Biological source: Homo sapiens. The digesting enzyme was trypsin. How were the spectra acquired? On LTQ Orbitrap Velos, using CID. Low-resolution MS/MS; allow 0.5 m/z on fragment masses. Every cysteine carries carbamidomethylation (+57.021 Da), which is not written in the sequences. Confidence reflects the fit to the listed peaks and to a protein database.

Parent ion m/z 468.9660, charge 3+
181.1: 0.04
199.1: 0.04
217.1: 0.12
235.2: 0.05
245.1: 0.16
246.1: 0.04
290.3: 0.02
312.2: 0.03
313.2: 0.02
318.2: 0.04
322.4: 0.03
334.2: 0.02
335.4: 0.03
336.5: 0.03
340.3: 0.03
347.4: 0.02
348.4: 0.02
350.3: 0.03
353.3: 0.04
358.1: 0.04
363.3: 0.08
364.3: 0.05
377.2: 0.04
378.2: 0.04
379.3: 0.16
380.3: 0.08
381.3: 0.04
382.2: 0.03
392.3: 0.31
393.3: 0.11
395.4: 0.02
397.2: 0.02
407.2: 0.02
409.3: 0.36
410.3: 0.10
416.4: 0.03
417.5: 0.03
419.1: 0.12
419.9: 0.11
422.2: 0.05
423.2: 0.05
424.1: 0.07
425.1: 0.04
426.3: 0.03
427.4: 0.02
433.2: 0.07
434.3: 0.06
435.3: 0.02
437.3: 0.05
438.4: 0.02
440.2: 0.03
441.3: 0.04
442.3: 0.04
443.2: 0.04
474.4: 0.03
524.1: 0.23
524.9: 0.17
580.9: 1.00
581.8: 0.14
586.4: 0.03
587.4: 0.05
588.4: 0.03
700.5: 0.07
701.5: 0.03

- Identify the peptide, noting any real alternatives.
  DELLPHILPLLK[Label:2H(4)] (fairly confident, 95%)

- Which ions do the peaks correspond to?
  y10++ at 580.9; b7++ at 409.3; y9++ at 524.1; b2 at 245.1; y7++ at 419.1; a2 at 217.1; y6 at 700.5; y5 at 587.4; b3 at 358.1; y3 at 377.2; y6 isotope at 701.5; y4 at 474.4

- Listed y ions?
  y3, y4, y5, y6, y7, y9 and y10.